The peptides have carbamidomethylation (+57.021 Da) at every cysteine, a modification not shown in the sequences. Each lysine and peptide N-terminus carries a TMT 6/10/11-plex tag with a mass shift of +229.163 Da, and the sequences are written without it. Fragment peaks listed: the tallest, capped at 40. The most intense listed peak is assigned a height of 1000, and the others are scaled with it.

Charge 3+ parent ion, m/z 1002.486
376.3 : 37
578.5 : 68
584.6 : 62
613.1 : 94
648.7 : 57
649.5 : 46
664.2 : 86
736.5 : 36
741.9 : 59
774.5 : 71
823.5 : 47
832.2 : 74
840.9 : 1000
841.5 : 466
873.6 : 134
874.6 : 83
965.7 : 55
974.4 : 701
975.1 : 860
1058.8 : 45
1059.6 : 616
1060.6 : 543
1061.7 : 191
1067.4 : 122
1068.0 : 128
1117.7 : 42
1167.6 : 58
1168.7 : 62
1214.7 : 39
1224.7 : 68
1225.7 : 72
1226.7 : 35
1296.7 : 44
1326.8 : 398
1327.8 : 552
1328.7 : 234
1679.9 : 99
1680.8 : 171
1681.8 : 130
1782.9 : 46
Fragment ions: y1 376.3; y3 578.5; y9^2+ 584.6; y10^2+ 613.1; y11^2+ 648.7; b12^2+ 664.2; y5 736.5; b6 774.5; y6 823.5; y15^2+ 840.9; b7 873.6; b7 M+1 874.6; y18^2+ 974.4; b9 1059.6; y20^2+ 1067.4; y9 1167.6; b24^2+ 1214.7; y10 1224.7; b12 1326.8; y15 1679.9
Suggested sequence: GTEAGQ(+0.98)VGEPGIPTGEAGPSCSSASDK
Estimated probability: 0.80
Measured neutral mass: 3004.436 Da

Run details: The sample comes from Homo sapiens. Recorded for this sample: run type: fraction series; strain: Jurkat; material: cells; health: T-cell acute lymphoblastic leukemia cell line; time: 4 hours; tmt channels: vehicle (DMSO) x3, ALV1 1 µM, ALV2 1 µM; fraction: 16. Proteolysis was carried out with trypsin. Spectra were recorded on Orbitrap Fusion Lumos using CID fragmentation. Low-resolution MS/MS; allow 0.5 m/z on fragment masses.